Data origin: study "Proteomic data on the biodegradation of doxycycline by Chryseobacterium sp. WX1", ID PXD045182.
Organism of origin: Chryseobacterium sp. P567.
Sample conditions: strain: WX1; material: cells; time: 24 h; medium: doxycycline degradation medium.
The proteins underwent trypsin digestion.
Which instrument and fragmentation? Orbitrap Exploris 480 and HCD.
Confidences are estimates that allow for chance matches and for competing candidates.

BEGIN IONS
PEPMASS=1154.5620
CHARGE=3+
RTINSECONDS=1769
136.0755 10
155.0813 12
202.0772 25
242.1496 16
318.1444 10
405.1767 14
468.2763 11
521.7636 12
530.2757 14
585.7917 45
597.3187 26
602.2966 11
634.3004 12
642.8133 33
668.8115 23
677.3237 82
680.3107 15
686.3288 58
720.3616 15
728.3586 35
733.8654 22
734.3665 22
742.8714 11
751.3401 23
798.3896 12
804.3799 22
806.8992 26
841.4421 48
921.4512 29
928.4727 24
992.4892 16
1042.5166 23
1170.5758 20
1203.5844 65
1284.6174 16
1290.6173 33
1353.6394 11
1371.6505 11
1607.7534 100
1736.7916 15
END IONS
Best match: (tmt)-THEMLSNQNSIQLEPGYSPNAGLANNNYR (secure)
Modified residues: a TMT 6/10/11-plex tag on the N-terminus; Calculated monoisotopic mass: 3460.6633 Da; Intensity explained: 92%; Backbone bonds with an ion: 19 of 28; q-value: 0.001; Protein: T9SS type A sorting domain-containing protein (EU348_20180, A0A411DSR9); Measured neutral mass: 3460.664 Da; Order not fixed by the main ion series: T1-H2, P15-Y17, P19-N20, G22-L23, N25-R29
Assigned peaks: 680.31 -> y5, 751.34 -> y6, 921.45 -> y8, 992.49 -> y9, 1203.58 -> y11, 602.30 -> y11²⁺, 1290.62 -> y12, 1607.75 -> y15, 804.38 -> y15²⁺, 1736.79 -> y16, 468.28 -> b2, 597.32 -> b3, 728.36 -> b4, 841.44 -> b5, 928.47 -> b6, 1042.52 -> b7, 521.76 -> b7²⁺, 1170.58 -> b8, 585.79 -> b8²⁺, 1284.62 -> b9, 642.81 -> b9²⁺, 1371.65 -> b10, 686.33 -> b10²⁺, 742.87 -> b11²⁺, 806.90 -> b12²⁺, 634.30 -> b9-NH3²⁺, 1353.64 -> b10-H2O, 677.32 -> b10-H2O²⁺, 733.87 -> b11-H2O²⁺, 798.39 -> b12-NH3²⁺, 155.08 -> internal PG, 242.15 -> internal IQ, 318.14 -> internal PGY, 405.18 -> internal PGYS, 136.08 -> imm. Y, 734.37 -> b11-H2O²⁺+i